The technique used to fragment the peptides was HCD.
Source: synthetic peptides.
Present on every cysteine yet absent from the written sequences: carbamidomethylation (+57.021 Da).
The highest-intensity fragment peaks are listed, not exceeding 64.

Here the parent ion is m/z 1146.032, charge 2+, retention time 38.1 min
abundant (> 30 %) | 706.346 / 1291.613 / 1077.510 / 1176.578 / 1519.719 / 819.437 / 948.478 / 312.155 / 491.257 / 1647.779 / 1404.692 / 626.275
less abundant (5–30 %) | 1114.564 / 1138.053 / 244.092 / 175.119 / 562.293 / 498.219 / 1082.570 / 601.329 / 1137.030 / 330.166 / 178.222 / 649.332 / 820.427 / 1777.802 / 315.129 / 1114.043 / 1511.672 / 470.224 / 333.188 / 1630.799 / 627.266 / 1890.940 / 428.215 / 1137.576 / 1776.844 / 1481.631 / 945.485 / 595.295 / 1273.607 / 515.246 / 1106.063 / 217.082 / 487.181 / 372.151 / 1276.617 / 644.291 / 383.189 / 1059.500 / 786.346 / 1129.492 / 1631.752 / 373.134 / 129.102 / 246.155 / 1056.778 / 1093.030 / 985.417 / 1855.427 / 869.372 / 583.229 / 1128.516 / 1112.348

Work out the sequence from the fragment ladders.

Precursor neutral mass is 2290.049 Da (m/z 1146.032, charge state 2+).

Start at 19.018 (water plus a proton) and follow the y series from the C-terminus:
y1 175.119: +156.101 = R
y2 246.155: +71.036 = A
y3 333.188: +87.033 = S
y5 491.257: +158.069 = a gap (could be A + S, or G + T, in either order)
y6 562.293: +71.036 = A
y7 649.332: +87.039 = S
y8 706.346: +57.014 = G
y9 819.437: +113.091 = L/I
y10 948.478: +129.041 = E
y11 1077.510: +129.032 = E
y12 1176.578: +99.068 = V
y13 1291.613: +115.035 = D
y14 1404.692: +113.079 = L/I
y15 1519.719: +115.027 = D
y16 1647.779: +128.060 = Q
From: last y ion; to: whole peptide (MH+); difference: 643.28 = a gap (residues unknown)

The b-ion series, read from the N-terminus, with a start of 1.007 (one proton):
b2 217.082: +216.075 = a gap (could be D + T, or E + S, in either order)
b3 330.166: +113.084 = L/I
b5 515.246: +185.080 = a gap (could be A + N, or G + Q, in either order)
b6 644.291: +129.045 = E

Partial sequence: <216.075>L<185.080>EQDLDVEELGSA<158.069>SAR. L is written for L/I.

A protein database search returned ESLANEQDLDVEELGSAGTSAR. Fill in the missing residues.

216.075 = ES (calculated 216.075)
185.080 = AN (calculated 185.080)
158.069 = GT (calculated 158.069)
Total: 2290.056 Da calculated, 2290.049 Da from the precursor.

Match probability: 99%
Annotation: y1 +R (175.119); y2 +A (246.155); y3 +S (333.188); y5 +GT (491.257); y6 +A (562.293); y7 +S (649.332); y8 +G (706.346); y9 +L (819.437); y10 +E (948.478); y11 +E (1077.510); y12 +V (1176.578); y13 +D (1291.613); y14 +L (1404.692); y15 +D (1519.719); y16 +Q (1647.779); y17 +E (1776.844); b2 +ES (217.082); b3 +L (330.166); b5 +AN (515.246); b6 +E (644.291); y11-H2O (1059.500); y13-H2O (1273.607); b3-H2O (312.155); b4-H2O (383.189); b5-NH3 (498.219); b6-H2O (626.275); b6-NH3 (627.266); b8-H2O (869.372); precursor-H2O^2 (1137.030); int. NE (244.092); int. ANE (315.129); int. NEQ (372.151); int. EQD (373.134); int. LANE (428.215); int. NEQD (487.181)